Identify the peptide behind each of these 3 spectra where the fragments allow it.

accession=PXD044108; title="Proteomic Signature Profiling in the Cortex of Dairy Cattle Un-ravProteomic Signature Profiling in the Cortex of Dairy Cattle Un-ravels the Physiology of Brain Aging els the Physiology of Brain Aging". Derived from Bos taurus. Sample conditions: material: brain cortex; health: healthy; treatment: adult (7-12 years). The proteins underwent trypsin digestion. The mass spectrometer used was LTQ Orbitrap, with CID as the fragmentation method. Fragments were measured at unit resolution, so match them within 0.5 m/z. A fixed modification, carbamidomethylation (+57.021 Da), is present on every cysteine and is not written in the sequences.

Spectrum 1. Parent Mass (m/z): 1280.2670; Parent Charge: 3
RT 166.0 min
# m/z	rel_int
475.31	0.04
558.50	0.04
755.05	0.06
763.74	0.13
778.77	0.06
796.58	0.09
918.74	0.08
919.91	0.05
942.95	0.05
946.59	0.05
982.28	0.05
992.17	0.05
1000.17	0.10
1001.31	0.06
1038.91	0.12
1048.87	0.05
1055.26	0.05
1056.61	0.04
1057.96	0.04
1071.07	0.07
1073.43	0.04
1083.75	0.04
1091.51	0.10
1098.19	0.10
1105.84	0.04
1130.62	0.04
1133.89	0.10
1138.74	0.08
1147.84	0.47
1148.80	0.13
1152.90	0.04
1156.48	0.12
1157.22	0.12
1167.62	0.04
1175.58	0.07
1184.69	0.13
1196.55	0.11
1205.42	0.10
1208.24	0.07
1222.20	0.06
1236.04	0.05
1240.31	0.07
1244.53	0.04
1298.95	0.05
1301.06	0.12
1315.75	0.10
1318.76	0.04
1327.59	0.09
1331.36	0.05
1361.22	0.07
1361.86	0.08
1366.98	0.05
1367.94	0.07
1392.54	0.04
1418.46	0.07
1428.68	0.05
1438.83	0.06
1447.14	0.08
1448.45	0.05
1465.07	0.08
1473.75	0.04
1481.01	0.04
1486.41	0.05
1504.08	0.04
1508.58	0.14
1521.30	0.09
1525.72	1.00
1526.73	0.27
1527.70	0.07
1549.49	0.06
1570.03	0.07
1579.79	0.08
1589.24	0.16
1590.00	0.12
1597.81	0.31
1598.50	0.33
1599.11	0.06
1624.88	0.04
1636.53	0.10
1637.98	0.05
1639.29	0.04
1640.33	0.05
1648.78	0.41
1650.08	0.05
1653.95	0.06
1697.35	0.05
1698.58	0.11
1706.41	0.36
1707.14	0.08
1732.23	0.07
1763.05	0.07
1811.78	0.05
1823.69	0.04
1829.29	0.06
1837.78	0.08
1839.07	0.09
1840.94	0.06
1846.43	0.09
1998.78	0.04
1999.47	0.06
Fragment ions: 763.74 = y12++ | 796.58 = y6 | 1000.17 = b18++ | 1056.61 = y8 | 1157.22 = b20++ | 1167.62 = y9-NH3 | 1184.69 = y9 | 1196.55 = b21-H2O++ | 1205.42 = b21++ | 1315.75 = y10 | 1327.59 = b23++ | 1361.86 = y21++ | 1366.98 = b13 | 1428.68 = y11 | 1465.07 = b25++ | 1481.01 = b14 | 1521.30 = y24++ | 1525.72 = y12 | 1526.73 = y12 isotope | 1589.24 = y26-H2O++ | 1598.50 = y26++ | 1636.53 = b28++ | 1648.78 = y27++ | 1653.95 = y13 | 1706.41 = y28++ | 1763.05 = y29++ | 1839.07 = b17 | 1846.43 = b31++
Potential peptides:
#1 LTVIDTPGFGDHINNEN(+0.98)CWQPIMQFINDQYEK with an M+1 precursor (confidence 0.55)
#2 LTVIDTPGFGDHINN(+0.98)ENCWQPIMQFINDQYEK with an M+1 precursor (confidence 0.20)
#3 LTVIDTPGFGDHIN(+0.98)NENCWQPIMQFINDQYEK with an M+1 precursor (confidence 0.10)

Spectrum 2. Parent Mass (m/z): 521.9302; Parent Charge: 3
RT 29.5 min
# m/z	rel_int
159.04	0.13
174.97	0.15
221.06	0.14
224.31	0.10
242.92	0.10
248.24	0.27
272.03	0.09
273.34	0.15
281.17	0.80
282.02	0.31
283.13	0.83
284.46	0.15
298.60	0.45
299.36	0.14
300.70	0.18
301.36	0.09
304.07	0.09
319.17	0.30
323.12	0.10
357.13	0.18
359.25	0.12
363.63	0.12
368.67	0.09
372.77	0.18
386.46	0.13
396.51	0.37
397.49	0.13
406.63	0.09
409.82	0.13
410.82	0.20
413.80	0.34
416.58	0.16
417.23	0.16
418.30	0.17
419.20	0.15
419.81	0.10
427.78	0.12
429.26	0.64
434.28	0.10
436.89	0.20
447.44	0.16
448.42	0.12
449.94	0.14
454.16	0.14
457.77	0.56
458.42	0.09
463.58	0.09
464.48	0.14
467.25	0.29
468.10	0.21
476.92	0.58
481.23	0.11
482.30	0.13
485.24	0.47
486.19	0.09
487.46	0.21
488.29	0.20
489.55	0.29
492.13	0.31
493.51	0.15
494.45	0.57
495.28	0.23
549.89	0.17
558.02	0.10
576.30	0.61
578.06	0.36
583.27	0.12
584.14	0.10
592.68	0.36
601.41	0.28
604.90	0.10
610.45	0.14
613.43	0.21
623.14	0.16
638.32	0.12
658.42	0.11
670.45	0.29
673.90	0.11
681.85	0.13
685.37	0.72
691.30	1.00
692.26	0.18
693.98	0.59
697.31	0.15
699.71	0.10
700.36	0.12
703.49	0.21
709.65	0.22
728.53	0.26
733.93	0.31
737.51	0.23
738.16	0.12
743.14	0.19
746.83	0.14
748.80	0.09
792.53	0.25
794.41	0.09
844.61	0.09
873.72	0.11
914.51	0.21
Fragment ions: 159.04 = b2 | 248.24 = y2 | 319.17 = y3 | 386.46 = b9++ | 396.51 = y8++ | 436.89 = b10++ | 447.44 = y9++ | 485.24 = b11-H2O++ | 494.45 = b11++ | 576.30 = y6 | 610.45 = y13++ | 658.42 = b15++ | 691.30 = y7 | 692.26 = y7 isotope
Potential peptides:
#1 ASGKPTAGTTDAGEATK with an M+1 precursor (confidence 0.99)
Intensity explained: 21%; Residues whose order the peaks leave open: A1-S2, G3-K4, P5-G8, A12-E14, T16-K17

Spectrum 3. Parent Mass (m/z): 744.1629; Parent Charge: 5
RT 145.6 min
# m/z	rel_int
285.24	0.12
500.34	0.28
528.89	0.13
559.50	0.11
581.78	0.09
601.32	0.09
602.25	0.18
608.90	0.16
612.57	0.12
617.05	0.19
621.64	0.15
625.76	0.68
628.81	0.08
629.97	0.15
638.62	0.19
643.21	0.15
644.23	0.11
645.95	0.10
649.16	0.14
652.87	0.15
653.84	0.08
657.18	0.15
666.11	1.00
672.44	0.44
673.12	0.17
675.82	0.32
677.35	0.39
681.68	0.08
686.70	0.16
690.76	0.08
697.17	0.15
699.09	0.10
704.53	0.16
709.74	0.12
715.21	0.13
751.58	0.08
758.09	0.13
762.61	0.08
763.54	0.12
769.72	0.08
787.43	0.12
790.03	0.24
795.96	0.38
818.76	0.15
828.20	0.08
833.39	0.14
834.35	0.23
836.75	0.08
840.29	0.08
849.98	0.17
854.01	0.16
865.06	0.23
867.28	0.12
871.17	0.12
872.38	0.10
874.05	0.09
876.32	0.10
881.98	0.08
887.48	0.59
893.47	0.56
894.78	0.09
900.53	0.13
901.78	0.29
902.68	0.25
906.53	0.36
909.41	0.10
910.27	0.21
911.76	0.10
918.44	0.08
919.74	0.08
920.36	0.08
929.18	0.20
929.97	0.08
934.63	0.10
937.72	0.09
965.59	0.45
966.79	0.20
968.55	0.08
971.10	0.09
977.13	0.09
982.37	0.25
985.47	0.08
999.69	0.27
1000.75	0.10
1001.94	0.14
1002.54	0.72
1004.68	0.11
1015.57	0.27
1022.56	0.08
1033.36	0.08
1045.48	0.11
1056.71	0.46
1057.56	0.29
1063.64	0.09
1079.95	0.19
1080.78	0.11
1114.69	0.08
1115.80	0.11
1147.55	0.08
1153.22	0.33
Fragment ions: 559.50 = y5 | 666.11 = y12++ | 672.44 = y6 | 795.96 = b20+++ | 887.48 = b22+++ or a8 | 893.47 = y16++ | 906.53 = b23+++ | 965.59 = b16++ | 999.69 = y9 | 1000.75 = y9 isotope | 1056.71 = y10 | 1057.56 = y10 isotope
Potential peptides:
#1 WDPDKTGDKPHMQTYEIDLNNCGPMVLDALIK with an M+2 precursor (confidence 0.85)
#2 WDPDKTGDKPHMQ(+0.98)TYEIDLNNCGPMVLDALIK with an M+1 precursor (confidence 0.10)
The 1 Da shift has two readings: isotope or deamidation.
Intensity explained: 27%; Residues whose order the peaks leave open: W1-E16, I17-N20, N21-C22, P24-V26, D28-K32